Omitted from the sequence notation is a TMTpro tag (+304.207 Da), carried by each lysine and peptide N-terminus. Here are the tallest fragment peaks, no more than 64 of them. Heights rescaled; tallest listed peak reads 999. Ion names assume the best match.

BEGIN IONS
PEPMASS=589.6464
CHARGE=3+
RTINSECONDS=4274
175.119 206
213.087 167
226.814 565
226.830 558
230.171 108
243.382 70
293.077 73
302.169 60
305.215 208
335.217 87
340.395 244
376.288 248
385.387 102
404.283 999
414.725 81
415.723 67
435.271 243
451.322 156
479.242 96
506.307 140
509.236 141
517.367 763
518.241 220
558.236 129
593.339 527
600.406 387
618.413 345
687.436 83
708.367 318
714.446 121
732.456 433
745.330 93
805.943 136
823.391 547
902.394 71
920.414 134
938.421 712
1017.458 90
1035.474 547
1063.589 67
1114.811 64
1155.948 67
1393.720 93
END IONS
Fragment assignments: b1 at 404.283 | b2 at 517.367 | y8 at 938.421 | y7 at 823.391 | y9 at 1035.474 | y5 at 593.339 | b4 at 732.456 | b3-H2O at 600.406 | b3 at 618.413 | y6 at 708.367 | a1 at 376.288 | y3 at 435.271 | y9²⁺ at 518.241 | tag ion at 305.215 | y1 at 175.119 | int. PD at 213.087 | y9-H2O²⁺ at 509.236 | y4 at 506.307 | y8-H2O at 920.414 | b4-H2O at 714.446 | y9-H2O at 1017.458
Hits: {"VLTNPDDDSAFLR": "99%"}
PTMs: only the fixed ones
Elemental formula: C71[13C]7H124N18[15N]2O26
Calculated monoisotopic mass: 1765.9171 Da
Precursor mass error: +0.1 ppm
Explained intensity: 71%
Backbone bonds with an ion: 11 of 12
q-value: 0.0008
Observed mass: 1765.917 Da
Stretches of unproven order: F11-L12

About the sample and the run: Protease used: trypsin. The measurements were made on Orbitrap Fusion Lumos.